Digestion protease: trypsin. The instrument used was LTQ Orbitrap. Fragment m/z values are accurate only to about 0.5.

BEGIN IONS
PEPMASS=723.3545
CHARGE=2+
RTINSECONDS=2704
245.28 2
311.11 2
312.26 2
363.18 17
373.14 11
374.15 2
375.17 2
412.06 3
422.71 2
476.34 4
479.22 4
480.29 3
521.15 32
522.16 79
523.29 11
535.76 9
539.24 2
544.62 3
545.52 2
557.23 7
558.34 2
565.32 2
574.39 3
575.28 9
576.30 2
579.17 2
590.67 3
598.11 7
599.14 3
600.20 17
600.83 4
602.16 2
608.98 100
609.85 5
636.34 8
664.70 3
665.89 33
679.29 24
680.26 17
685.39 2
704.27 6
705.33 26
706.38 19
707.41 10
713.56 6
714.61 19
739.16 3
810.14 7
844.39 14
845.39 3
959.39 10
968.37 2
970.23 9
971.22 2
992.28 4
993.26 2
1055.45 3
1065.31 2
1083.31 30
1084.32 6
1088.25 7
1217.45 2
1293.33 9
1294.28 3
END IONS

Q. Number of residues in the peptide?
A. 12 residues in total.

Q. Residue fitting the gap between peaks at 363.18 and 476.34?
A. The spacing of 113.16 matches leucine or isoleucine (L/I), whose residue mass is 113.08.

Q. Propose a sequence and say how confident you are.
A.
  DLEEDHAC[Carbamidomethyl]IPIK[Label:13C(6)]: 0.99

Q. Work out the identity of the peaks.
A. 363.18 = y3 | 422.71 = y7^2 | 476.34 = y4 | 535.76 = y9-18^2 | 544.62 = y9^2 | 590.67 = b10^2 | 600.20 = y10-18^2 | 602.16 = b5 | 608.98 = y10^2 | 636.34 = y5 | 665.89 = y11^2 | 739.16 = b6 | 810.14 = b7 | 844.39 = y7 | 845.39 = y7 isotope | 959.39 = y8 | 970.23 = b8 | 971.22 = b8 isotope | 1065.31 = b9-18 | 1083.31 = b9 | 1084.32 = b9 isotope | 1217.45 = y10 | 1293.33 = b11 | 1294.28 = b11 isotope

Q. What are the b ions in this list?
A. b5, b6, b7, b8, b9, b10 and b11.

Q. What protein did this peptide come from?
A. Elongation factor 2 (Eef2, P58252), residues 560 to 571.